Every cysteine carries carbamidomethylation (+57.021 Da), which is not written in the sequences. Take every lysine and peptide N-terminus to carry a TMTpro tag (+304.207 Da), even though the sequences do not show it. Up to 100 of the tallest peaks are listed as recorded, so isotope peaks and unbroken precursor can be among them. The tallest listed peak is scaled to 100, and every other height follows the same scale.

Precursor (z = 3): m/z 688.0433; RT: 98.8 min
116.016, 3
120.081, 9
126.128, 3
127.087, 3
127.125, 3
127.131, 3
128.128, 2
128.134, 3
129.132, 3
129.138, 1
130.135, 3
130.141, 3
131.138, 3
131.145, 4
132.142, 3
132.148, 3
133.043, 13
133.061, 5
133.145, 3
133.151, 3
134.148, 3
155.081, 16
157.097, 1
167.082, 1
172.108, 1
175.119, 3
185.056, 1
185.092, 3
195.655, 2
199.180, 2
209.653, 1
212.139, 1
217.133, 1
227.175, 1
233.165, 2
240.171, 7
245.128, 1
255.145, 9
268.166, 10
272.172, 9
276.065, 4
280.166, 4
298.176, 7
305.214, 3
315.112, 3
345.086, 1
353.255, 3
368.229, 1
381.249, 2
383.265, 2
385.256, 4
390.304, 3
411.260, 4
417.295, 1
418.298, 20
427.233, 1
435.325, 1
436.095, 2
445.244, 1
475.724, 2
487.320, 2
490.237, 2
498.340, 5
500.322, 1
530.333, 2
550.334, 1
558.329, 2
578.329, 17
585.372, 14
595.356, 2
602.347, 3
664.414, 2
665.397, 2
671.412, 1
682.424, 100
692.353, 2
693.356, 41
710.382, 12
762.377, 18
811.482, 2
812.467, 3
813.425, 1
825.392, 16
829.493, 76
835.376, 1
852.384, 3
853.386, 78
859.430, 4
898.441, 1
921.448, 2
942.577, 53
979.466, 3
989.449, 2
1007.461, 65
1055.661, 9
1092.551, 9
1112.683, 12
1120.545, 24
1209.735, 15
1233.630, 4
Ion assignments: y6 (682.424), b4 (853.386), y7 (829.493), b6 (1007.461), y8 (942.577), b3 (693.356), b7 (1120.545), b1 (418.298), b2 (578.329), internal PG (155.081), a4 (825.392), y11 (1209.735), y5 (585.372), imm. C(cam) (133.043), y10 (1112.683), internal PGL (268.166), a7 (1092.551), imm. F (120.081), y2 (272.172), y9 (1055.661), y2-NH3 (255.145), internal PSL (298.176), y4 (498.340), internal PSLL (411.260), internal CD (276.065), b8 (1233.630), internal PSL-H2O (280.166), y3 (385.256), tag reporter (131.145), tag reporter (130.135), tag reporter (130.141), internal PG-CO (127.087), tag reporter (126.128), tag reporter (129.132), tag reporter (127.125), internal PS (185.092), tag reporter (128.134), y7-NH3 (812.467), tag reporter (132.142), tag reporter (132.148), y1 (175.119), tag reporter (133.151), tag reporter (131.138), tag reporter (133.145), tag reporter (127.131), internal CPG (315.112), a6 (979.466), tag reporter (134.148), a1 (390.304), intact tag (305.214), b6-H2O (989.449), y7-H2O (811.482), y6-NH3 (665.397), y6-H2O (664.414), internal CDC (436.095), internal PGLI (381.249), internal LI-CO (199.180), tag reporter (128.128), y3-NH3 (368.229), internal PS-H2O (167.082), a2 (550.334), internal IFPS (445.244), internal FP-CO (217.133), tag reporter (129.138), internal PS-CO (157.097), internal LI (227.175), b4-H2O (835.376), internal FP (245.128)
Top candidate: LCDCPGLIFPSLLPR, secure, 99%
Modified residues: only the fixed ones; Molecular formula: C87[13C]7H153N21[15N]2O24S2; Precursor error: +0.2 ppm; Explained intensity: 89%; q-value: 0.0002; From protein: Guanine nucleotide-binding protein-like 1 (Gnl1, Q6MG06); Observed mass: 2061.108 Da

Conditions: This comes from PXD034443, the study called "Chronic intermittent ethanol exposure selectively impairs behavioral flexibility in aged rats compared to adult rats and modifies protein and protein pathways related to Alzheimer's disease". Derived from Rattus norvegicus. Sample conditions: material: hippocampus; time: young adult (8 weeks old at start); tmt mix: ethanol gavage and water gavage rats; fraction: 17. Digestion of the proteins employed trypsin. Mass spectrometer: Q Exactive HF.